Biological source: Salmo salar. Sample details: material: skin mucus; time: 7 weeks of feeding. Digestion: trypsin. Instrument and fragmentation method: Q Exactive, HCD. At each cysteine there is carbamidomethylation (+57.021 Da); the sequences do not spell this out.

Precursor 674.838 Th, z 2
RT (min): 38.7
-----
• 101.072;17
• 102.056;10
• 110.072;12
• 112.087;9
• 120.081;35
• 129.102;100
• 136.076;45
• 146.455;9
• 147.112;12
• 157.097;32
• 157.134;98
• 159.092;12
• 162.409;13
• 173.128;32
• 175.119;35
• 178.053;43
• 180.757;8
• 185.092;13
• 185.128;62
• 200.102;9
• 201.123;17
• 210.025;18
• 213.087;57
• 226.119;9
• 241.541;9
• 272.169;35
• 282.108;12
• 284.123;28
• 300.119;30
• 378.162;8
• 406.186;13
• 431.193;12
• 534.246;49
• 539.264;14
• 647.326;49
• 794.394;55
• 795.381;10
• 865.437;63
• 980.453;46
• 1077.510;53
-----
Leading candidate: AISPDAFIQACR, 0.99
Modifications: only the fixed ones; Molecular formula: C58H93N17O18S; Explained intensity: 70%; Taxon: Salmo salar; Observed mass: 1347.661 Da
Fragment ions:
101.072 imm(Q)
112.087 imm(R-17)
120.081 imm(F)
157.097 internal SP-28
157.134 a2
173.128 internal IS-28
175.119 y1
185.092 internal SP
185.128 b2
200.102 internal QA
201.123 internal IS
213.087 internal PD
282.108 internal SPD-18
284.123 internal PDA
300.119 internal SPD
406.186 y3
431.193 internal PDAF
534.246 y4
539.264 y9^2+
647.326 y5
794.394 y6
865.437 y7
980.453 y8
1077.510 y9